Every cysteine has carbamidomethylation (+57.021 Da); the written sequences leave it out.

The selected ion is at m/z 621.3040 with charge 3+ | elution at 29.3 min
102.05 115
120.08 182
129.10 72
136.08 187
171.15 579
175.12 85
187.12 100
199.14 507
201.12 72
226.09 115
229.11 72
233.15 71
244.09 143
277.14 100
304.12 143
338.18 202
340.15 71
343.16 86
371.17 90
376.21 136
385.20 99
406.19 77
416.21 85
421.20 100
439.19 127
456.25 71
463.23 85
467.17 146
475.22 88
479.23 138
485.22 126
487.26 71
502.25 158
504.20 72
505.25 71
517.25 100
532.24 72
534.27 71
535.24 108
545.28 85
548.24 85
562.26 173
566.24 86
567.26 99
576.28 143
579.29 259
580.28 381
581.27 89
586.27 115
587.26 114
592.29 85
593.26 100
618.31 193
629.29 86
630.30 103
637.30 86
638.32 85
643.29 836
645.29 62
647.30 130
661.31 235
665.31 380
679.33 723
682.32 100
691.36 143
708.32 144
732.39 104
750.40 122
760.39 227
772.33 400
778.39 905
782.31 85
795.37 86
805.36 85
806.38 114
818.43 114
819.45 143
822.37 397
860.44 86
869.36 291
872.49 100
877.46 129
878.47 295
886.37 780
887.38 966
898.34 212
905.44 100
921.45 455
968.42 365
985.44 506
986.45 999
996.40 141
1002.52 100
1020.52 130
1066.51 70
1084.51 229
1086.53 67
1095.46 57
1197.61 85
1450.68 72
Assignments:
175.12 y1 +R
338.18 y2 +Y
485.22 y3 +M(ox)
586.27 y4 +T
643.29 y5 +G
772.33 y6 +E
886.37 y7 +N
985.44 y8 +V
1084.51 y9 +V
1197.61 y10 +L
199.14 b2 +VV
502.25 b5 +SSE
665.31 b6 +Y
778.39 b7 +L
877.46 b8 +V
579.29 y5-CH4SO
822.37 y7-CH4SO
869.36 y7-NH3
921.45 y8-CH4SO
968.42 y8-NH3
1020.52 y9-CH4SO
1066.51 y9-H2O
647.30 b6-H2O
760.39 b7-H2O
171.15 a2
304.12 SSE internal
102.05 imm E
136.08 imm Y
Assignment: VVSSEYLVVNEGTM(ox)YR - firm, 99%
Mods: oxidation on M14; Elemental formula: C81H128N20O28S; Calculated mass: 1860.8928 Da; Error: -1.4 ppm; Explained intensity: 46%; Backbone bonds with an ion: 12 of 15; Protein match: Cysteine proteinase inhibitor 5-like (E5676_scaffold48614G00010, A0A5A7UB42); Protein positions: 60-75; Organism: Cucumis melo; Observed mass: 1860.890 Da; Residues the ladder does not order: S3-E5

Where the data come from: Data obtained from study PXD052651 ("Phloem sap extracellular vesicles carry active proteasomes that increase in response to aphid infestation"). Organism: Cucumis melo var. momordica. The sample: material: phloem sap extracellular vesicles. Proteins were subjected to digestion with trypsin. Run on TripleTOF 5600.